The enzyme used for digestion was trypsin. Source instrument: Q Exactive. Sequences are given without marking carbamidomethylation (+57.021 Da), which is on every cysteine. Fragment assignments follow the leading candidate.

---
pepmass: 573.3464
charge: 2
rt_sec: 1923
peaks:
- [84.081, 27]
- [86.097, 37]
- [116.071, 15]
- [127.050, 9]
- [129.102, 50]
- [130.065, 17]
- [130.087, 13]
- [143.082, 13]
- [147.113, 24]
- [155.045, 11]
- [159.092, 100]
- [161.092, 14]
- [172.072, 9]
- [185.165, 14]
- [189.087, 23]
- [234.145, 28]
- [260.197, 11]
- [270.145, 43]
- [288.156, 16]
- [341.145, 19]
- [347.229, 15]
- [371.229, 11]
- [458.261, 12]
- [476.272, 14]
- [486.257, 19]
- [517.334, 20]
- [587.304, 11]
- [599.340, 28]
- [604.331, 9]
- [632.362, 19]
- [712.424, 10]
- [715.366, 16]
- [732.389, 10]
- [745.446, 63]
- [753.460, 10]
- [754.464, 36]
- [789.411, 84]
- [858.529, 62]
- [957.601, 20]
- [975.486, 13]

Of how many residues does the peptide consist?
10 residues in total.

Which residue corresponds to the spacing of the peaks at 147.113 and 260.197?
Observed difference: 113.084. Matching residue: leucine or isoleucine (L/I). Residue mass: 113.084.

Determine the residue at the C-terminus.
Lysine [K].

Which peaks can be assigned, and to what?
{"147.113": "y1 +K", "260.197": "y2 +I", "517.334": "y4 +KE", "632.362": "y5 +D", "745.446": "y6 +L", "858.529": "y7 +I", "957.601": "y8 +V", "189.087": "b2 +ST", "288.156": "b3 +V", "129.102": "y1-H2O", "130.087": "y1-NH3", "371.229": "y3-H2O", "270.145": "b3-H2O", "161.092": "a2", "486.257": "internal LDKE", "84.081": "immonium K-NH3", "86.097": "immonium L/I"}

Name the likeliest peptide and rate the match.
  STVILDKEIK: 0.90
Probable second peptide in the scan: GNWGQQELSK [z=2] - b2 172.072, y2 234.145, y3 347.229, y4 476.272, y5 604.331, y6 732.389, y7 789.411, y8 975.486